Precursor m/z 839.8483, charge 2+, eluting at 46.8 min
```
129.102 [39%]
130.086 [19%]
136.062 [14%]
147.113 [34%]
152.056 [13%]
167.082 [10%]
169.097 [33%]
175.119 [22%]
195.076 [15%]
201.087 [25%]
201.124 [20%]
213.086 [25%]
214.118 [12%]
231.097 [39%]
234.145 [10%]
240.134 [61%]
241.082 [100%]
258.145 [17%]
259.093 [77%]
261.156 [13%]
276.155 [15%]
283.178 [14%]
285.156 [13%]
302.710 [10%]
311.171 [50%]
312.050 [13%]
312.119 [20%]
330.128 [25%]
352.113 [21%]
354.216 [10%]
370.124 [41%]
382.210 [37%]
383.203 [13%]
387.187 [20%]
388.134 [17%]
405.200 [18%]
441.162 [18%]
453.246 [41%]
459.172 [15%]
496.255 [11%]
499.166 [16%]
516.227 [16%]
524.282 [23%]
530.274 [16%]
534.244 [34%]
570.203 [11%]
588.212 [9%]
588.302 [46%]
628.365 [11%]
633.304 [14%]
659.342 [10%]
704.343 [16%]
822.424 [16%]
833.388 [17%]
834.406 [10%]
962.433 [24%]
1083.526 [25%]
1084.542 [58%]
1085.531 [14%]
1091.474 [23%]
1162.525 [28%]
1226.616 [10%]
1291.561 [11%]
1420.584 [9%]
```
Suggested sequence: EEEEAEEEAVEEEK (prob. 0.99)
Modified residues: none
Chemical formula: C67H103N15O35
Precursor mass error: +4.7 ppm
Share of listed intensity explained: 50%
Bond coverage: 12 of 13
Protein: Activin_recp domain-containing protein (CELE_W05H12.1, G5EG41)
Protein positions: 383-396
Neutral mass: 1677.682 Da
Labelled peaks: y1 (147.11); y2 (276.16); y3 (405.20); y4 (534.24); y5 (633.30); y6 (704.34); y7 (833.39); y8 (962.43); y9 (1091.47); y10 (1162.53); y11 (1291.56); y12 (1420.58); b2 (259.09); b3 (388.13); b5 (588.21); y1-H2O (129.10); y1-NH3 (130.09); y2-H2O (258.15); y3-H2O (387.19); y4-H2O (516.23); b2-H2O (241.08); b3-H2O (370.12); b4-H2O (499.17); b5-H2O (570.20); a2 (231.10); EA internal (201.09); EEA-H2O internal (312.12); EEA internal (330.13); EEEA internal (459.17)

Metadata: Species in the dataset: Caenorhabditis elegans and Homo sapiens. Digested with trypsin. Acquisition details: instrument Q Exactive HF, fragmentation HCD.